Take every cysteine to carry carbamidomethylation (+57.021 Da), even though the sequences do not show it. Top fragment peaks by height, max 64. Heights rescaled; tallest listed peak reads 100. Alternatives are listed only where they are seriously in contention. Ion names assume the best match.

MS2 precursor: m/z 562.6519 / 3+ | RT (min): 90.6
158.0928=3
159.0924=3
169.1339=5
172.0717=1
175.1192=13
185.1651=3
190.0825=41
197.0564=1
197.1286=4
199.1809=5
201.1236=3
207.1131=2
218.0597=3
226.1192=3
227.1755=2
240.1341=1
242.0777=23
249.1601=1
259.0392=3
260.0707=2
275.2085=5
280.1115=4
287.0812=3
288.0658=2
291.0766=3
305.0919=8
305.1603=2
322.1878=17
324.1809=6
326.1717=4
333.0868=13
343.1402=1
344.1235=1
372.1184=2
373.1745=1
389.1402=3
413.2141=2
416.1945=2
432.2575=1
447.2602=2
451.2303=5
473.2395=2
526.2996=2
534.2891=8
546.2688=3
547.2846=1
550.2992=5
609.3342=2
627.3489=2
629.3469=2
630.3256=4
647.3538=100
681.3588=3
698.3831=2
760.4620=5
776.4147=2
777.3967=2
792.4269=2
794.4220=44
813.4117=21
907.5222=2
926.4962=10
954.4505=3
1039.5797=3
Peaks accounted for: 275.21 -> y2, 447.26 -> y4, 534.29 -> y5, 760.46 -> y7, 413.21 -> b3, 207.11 -> b3++, 526.30 -> b4, 627.35 -> b5, 698.38 -> b6, 813.41 -> b7, 926.50 -> b8, 1039.58 -> b9, 609.33 -> b5-H2O, 681.36 -> b6-NH3
Match: (+42.01)-RVDITADIILSGDKK
How sure: 80%
Not ruled out: anything else (prob. 20%)
Measured neutral mass: 1684.934 Da

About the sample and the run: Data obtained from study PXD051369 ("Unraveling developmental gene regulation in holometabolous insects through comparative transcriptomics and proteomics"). Sample: Bombyx mori. Experimental condition: material: whole animal; time: egg, freshly laid (white); stage: egg. The protease here was trypsin. For these measurements the instrument was Orbitrap Exploris 480 and fragmentation was done by HCD.